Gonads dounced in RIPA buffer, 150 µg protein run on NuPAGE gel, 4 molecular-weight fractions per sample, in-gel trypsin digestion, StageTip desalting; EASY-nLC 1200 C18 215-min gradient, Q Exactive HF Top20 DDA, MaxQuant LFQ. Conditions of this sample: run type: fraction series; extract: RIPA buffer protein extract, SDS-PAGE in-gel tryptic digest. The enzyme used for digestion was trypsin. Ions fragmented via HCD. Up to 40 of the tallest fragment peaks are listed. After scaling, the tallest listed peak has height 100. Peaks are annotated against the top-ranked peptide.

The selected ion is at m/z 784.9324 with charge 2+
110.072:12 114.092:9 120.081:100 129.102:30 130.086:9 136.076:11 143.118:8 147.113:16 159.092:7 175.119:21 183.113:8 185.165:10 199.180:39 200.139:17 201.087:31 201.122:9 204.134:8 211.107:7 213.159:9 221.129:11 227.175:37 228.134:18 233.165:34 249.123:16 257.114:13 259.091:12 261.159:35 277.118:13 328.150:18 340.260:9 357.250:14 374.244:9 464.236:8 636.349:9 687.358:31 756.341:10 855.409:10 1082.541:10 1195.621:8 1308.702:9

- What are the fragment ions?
  120.081 -> imm. F | 129.102 -> y1-18 | 130.086 -> y1-17 | 136.076 -> imm. Y | 147.113 -> y1 | 233.165 -> a2 | 261.159 -> b2 | 340.260 -> int. ILL | 374.244 -> b3 | 464.236 -> y4 | 756.341 -> y6 | 855.409 -> y7 | 1082.541 -> y9 | 1195.621 -> y10 | 1308.702 -> y11

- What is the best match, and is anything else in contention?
  FILLNLVYETTDK - 0.99